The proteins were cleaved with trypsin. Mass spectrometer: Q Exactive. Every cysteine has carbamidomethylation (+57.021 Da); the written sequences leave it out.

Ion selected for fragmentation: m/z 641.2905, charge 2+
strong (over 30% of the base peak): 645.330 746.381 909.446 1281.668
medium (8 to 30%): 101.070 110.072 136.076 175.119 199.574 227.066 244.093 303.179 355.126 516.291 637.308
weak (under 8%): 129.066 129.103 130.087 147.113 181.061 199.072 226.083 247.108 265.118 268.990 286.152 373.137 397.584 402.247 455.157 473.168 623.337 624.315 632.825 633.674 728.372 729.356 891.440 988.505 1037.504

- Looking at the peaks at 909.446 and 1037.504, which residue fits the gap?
  Gap 128.058: glutamine (Q), residue mass 128.059.

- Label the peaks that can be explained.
  175.119 y1 +R, 303.179 y2 +Q, 402.247 y3 +V, 516.291 y4 +N, 645.330 y5 +E, 746.381 y6 +T, 909.446 y7 +Y, 1037.504 y8 +Q, 373.137 b3 +EDQ, 286.152 y2-NH3, 728.372 y6-H2O, 729.356 y6-NH3, 891.440 y7-H2O, 227.066 b2-H2O, 355.126 b3-H2O, 244.093 internal-DQ, 247.108 internal-YT-H2O, 265.118 internal-YT, 101.070 imm. Q, 136.076 imm. Y

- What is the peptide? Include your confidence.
  #1 EDQYTENVQR 99%

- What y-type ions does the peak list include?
  y1, y2, y3, y4, y5, y6, y7 and y8.

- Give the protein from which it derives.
  DNA 3'-5' helicase (FUT82_04030, A0AAE6IS36, Treponema phagedenis), residues 873 to 882; it is shared, with other genes numbering 1.

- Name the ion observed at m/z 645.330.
  The signal at m/z 645.330 corresponds to y5, namely the last 5 residues (ENVQR), charge 1+.

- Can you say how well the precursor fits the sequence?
  The m/z calculates to 641.2889, so the error is +2.4 ppm.